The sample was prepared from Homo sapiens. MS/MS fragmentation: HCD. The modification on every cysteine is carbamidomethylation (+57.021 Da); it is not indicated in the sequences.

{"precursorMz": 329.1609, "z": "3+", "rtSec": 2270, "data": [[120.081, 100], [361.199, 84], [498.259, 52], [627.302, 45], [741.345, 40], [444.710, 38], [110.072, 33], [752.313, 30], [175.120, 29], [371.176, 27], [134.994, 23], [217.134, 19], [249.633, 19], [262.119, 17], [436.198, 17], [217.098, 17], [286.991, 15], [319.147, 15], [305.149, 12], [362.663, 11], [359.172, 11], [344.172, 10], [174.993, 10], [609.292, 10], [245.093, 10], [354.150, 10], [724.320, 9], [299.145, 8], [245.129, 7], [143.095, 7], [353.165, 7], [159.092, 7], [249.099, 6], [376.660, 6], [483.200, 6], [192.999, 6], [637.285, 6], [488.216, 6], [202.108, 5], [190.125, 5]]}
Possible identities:
1. PFNEHWR	very high
Chemical formula: C46H60N14O11
Calculated monoisotopic mass: 984.4566 Da
Mass error: +4.3 ppm
Bonds covered: 6 of 6
Source protein: Carbohydrate sulfotransferase 12 (CHST12, Q9NRB3)
Position in protein: 317-323
Taxon: Homo sapiens
Observed mass: 984.461 Da
Peaks accounted for:
ion	m/z
imm. H	110.072
imm. F	120.081
imm. W	159.092
y1	175.120
a2	217.134
b2	245.129
y3(2+)	249.633
internal-FN	262.119
y4-18(2+)	305.149
y2-17	344.172
b3	359.172
y2	361.199
y5-17(2+)	362.663
y5(2+)	371.176
y6-17(2+)	436.198
y6(2+)	444.710
b4	488.216
y3	498.259
y4-18	609.292
y4	627.302
y5-17	724.320
y5	741.345